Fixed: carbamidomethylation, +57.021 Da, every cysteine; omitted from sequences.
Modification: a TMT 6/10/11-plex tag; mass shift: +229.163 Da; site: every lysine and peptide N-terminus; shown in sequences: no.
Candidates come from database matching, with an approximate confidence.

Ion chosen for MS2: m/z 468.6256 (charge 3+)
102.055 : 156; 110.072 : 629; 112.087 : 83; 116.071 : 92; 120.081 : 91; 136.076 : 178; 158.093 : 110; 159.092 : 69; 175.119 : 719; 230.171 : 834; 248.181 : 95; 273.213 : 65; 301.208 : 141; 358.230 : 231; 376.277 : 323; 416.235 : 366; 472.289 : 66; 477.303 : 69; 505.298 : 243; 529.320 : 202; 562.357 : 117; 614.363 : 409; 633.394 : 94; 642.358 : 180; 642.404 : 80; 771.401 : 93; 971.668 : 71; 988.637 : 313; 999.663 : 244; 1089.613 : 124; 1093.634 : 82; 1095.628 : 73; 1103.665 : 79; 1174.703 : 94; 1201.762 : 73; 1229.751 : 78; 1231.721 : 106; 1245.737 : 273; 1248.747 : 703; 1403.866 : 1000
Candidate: ADLLKTER (almost certain)
Elemental formula: C56[13C]8H112N14[15N]2O18
Calculated mass: 1402.8550 Da
Share of listed intensity explained: 51%
Backbone bonds with an ion: 6 of 7
Species: Homo sapiens
Neutral mass: 1402.855 Da
Stretches of unproven order: T6-E7
Peak assignments: {"prec": 1403.866, "tag ion": 230.171, "y1": 175.119, "b2": 416.235, "y6": 988.637, "b5": 999.663, "b3": 529.320, "imm(E)": 102.055, "b1": 301.208, "y1-NH3": 158.093, "imm(R-NH3)": 112.087, "b4": 642.404, "y7": 1103.665, "b7": 1229.751, "a7": 1201.762, "a5": 971.668, "a1": 273.213}

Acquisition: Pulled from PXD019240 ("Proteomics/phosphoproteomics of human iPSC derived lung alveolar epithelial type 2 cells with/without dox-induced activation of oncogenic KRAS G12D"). Sample from Homo sapiens. Conditions of this sample: strain: iPSC line with NKX2-1 GFP and SFTPC tdTomato reporters; material: iPSC-derived alveolar epithelial type 2 cells; genotype: doxycycline-inducible KRAS G12D in AAVS1; extract: whole proteome; tmt mix: doxycycline vs vehicle. Digested with trypsin. Instrument of acquisition: Q Exactive HF-X. Charge deconvolution was applied to those fragments whose charge was readable.